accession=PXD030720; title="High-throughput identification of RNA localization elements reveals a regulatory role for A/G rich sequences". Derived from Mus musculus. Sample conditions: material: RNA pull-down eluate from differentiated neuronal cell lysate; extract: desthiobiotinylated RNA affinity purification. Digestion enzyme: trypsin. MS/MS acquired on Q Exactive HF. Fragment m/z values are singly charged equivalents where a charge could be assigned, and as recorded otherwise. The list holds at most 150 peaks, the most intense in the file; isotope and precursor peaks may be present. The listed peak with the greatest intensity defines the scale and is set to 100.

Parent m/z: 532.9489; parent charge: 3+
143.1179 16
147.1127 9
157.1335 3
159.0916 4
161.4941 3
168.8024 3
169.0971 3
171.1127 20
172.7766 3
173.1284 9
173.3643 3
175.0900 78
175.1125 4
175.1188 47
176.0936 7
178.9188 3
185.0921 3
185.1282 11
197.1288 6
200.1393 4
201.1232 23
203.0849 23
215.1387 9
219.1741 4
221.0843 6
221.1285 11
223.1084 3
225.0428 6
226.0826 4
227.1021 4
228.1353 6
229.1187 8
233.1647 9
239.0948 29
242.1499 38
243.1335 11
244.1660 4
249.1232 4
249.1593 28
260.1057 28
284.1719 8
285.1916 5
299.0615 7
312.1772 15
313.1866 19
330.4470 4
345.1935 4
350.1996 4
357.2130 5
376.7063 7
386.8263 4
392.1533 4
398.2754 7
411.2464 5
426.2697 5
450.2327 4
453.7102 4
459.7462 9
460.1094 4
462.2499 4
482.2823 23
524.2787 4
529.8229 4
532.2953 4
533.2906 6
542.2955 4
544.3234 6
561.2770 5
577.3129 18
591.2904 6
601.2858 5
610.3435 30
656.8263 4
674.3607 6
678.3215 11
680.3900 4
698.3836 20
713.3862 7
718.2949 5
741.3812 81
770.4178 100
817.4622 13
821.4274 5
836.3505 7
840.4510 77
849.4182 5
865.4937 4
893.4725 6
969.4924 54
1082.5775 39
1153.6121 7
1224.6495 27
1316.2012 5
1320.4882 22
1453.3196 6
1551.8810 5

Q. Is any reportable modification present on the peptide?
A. Nope.

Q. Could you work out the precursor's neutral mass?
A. 1595.825 Da = 3 × (m/z − 1.00728).

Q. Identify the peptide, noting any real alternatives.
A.
#1 AMGLAALEVMQAVHR - 99%

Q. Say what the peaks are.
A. 741.3812 y6 | 175.0900 a2 | 840.4510 y7 | 969.4924 y8 | 175.1188 y1 | 1082.5775 y9 | 242.1499 int. GLA | 610.3435 y5 | 260.1057 b3 | 1224.6495 y11 | 203.0849 b2 | 482.2823 y4 | 201.1232 int. EV-CO | 171.1127 int. GL | 313.1866 int. GLAA | 577.3129 y10++ | 143.1179 int. GL-CO | 312.1772 y2 | 243.1335 int. LE | 185.1282 int. LA | 215.1387 int. LE-CO | 229.1187 int. EV | 176.0936 a2 M+1 | 1153.6121 y10 | 411.2464 y3 | 157.1335 int. LA-CO